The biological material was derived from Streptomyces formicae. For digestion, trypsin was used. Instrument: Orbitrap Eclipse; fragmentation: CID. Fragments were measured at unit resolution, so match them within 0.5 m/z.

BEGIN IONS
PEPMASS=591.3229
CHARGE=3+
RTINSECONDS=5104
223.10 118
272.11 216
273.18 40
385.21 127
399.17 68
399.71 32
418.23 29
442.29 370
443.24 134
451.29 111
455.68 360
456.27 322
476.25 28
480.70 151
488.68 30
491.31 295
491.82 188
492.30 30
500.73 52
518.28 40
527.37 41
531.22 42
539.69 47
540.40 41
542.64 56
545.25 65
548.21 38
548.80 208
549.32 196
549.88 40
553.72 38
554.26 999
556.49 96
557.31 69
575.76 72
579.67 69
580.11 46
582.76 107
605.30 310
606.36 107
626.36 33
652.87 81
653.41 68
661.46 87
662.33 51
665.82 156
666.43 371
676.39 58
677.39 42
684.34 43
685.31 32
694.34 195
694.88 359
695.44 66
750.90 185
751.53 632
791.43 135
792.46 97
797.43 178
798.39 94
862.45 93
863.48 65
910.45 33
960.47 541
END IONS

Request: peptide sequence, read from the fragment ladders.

Precursor m/z 591.3229 at 3+ works out to 1770.947 Da neutral mass.

Reading from the C-terminal end, the y series starts at water plus a proton (19.018):
y2 272.11: +253.09 = a mass that would fit P + R
y3 385.21: +113.10 = L/I
y4 442.29: +57.08 = G
y5 605.30: +163.01 = Y
y6 676.39: +71.09 = A
y7 791.43: +115.04 = D
y8 862.45: +71.02 = A
From the final y ion to the whole peptide (MH+): 909.50 = a gap of unknown composition

Series: b; read from: N-terminus; start: a proton (1.007):
b? 684.34: +683.33 = a gap of unknown composition
b? 797.43: +113.09 = L/I
b? 910.45: +113.02 = L/I

From these steps alone: [683.33 Da]LLADAYGL[253.09 Da]. L stands for leucine or isoleucine, which have the same mass.

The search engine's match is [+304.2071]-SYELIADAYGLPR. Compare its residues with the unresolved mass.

The gap of 683.33 is [+304.2071]-SYE, calculated 683.345.
The gap of 253.09 is PR, calculated 253.154.
Total: 1770.948 Da calculated, 1770.947 Da from the precursor.

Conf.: 0.99
Labelled peaks: 272.11: y2 | 385.21: y3 | 442.29: y4 | 443.24: y4+i | 491.31: b6^2 | 527.37: a2 | 548.80: b7^2 | 605.30: y5 | 606.36: y5+i | 665.82: b9^2 | 676.39: y6 | 684.34: b3 | 694.34: b10^2 | 750.90: b11^2 | 791.43: y7 | 797.43: b4 | 798.39: b4+i | 862.45: y8 | 863.48: y8+i | 910.45: b5